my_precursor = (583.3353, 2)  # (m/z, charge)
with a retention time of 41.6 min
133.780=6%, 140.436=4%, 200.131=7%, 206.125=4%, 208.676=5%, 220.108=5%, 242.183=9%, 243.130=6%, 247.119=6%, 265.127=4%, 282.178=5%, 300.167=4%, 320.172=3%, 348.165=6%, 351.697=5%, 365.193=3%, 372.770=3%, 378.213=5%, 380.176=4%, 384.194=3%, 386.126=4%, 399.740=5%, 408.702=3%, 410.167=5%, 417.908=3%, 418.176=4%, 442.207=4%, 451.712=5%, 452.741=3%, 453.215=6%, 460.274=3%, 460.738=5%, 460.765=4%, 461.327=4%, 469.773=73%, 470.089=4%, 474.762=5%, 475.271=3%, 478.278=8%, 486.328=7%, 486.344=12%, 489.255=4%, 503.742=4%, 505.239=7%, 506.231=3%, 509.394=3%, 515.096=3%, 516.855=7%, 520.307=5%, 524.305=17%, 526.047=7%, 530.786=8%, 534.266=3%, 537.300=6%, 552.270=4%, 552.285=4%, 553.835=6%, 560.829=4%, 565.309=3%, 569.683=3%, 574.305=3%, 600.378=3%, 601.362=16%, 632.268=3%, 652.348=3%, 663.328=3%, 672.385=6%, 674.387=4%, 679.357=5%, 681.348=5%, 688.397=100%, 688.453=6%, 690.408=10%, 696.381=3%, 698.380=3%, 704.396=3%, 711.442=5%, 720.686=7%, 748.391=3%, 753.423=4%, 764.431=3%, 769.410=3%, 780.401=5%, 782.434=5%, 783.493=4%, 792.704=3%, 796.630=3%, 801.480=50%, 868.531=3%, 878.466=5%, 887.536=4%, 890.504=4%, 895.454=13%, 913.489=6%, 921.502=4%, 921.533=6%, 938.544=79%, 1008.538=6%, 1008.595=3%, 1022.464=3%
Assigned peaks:
486.344 → y4
601.362 → y5
688.397 → y6
801.480 → y7
938.544 → y8
469.773 → y8++
365.193 → b3
478.278 → b4
565.309 → b5
878.466 → b8
921.502 → y8-NH3
460.765 → y8-H2O++
Match: (+57.02)-AVHLSDVVLR (low)
Precursor neutral mass: 1164.656 Da

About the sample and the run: Taxonomy: Homo sapiens. Sample details: strain: FreeStyle 293-F; material: cells; treatment: biotinylated GCGR agonist; dose: 1 µM; time: 10 min. The proteins had been digested by trypsin.